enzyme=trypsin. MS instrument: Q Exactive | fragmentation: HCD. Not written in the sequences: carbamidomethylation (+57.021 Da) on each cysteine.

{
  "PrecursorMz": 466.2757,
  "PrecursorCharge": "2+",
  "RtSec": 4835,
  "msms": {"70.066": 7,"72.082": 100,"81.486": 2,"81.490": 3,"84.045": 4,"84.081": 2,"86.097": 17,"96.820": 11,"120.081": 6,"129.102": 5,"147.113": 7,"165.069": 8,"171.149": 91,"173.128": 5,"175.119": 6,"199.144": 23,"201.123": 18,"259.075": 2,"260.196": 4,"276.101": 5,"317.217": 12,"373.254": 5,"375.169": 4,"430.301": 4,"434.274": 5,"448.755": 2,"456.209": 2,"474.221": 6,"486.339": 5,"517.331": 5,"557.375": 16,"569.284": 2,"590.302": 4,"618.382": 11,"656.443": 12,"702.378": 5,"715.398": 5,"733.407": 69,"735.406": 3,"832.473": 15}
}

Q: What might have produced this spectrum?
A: VVDTSIGIK - very strong

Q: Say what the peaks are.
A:
* 147.113 = y1
* 260.196 = y2
* 317.217 = y3
* 430.301 = y4
* 517.331 = y5
* 618.382 = y6
* 733.407 = y7
* 832.473 = y8
* 199.144 = b2
* 129.102 = y1-H2O
* 715.398 = y7-H2O
* 171.149 = a2
* 173.128 = internal-SI-CO
* 201.123 = internal-SI
* 72.082 = V immonium
* 84.081 = K-NH3 immonium
* 86.097 = L/I immonium